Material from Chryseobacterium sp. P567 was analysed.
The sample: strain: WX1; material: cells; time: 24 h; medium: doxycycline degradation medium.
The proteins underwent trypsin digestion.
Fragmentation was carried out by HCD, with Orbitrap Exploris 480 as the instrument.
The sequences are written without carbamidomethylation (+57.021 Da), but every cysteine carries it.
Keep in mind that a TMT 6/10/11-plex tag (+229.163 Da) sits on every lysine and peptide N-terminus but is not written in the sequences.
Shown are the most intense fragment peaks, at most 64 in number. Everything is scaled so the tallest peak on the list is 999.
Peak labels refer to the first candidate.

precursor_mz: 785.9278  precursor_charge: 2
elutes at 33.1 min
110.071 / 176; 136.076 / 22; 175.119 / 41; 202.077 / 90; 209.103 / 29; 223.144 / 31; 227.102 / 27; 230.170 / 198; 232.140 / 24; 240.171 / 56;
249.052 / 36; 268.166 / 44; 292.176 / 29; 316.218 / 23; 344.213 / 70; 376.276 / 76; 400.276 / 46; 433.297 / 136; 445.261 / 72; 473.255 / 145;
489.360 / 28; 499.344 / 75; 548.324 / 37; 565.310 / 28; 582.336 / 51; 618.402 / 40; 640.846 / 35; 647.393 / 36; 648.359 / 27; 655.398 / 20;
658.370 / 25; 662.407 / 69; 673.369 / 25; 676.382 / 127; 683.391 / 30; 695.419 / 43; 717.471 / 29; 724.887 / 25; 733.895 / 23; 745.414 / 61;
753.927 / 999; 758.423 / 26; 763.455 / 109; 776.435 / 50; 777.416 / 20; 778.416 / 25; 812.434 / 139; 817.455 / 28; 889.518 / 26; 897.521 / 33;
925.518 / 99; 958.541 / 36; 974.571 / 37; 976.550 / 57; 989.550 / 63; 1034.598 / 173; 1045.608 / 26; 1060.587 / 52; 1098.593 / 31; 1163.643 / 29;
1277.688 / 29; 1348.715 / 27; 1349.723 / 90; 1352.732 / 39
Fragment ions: {"175.119": "y1", "230.170": "intact tag", "232.140": "y2", "316.218": "a1", "344.213": "b1", "445.261": "a2", "473.255": "b2", "582.336": "y6-CH4SO", "655.398": "a4", "683.391": "b4", "695.419": "y7-CH4SO", "753.927": "p-CH4SO++", "777.416": "p-NH3++", "812.434": "b5", "897.521": "a6", "925.518": "b6", "1034.598": "y10-CH4SO", "1098.593": "y10", "1163.643": "y11-CH4SO"}
Candidates:
1. NEPIEIPIGM[+15.9949]GR - 99%
Calculated monoisotopic mass: 1569.8388 Da
Precursor error: +1.4 ppm
Matched intensity: 50%
Bond coverage: 7 of 11
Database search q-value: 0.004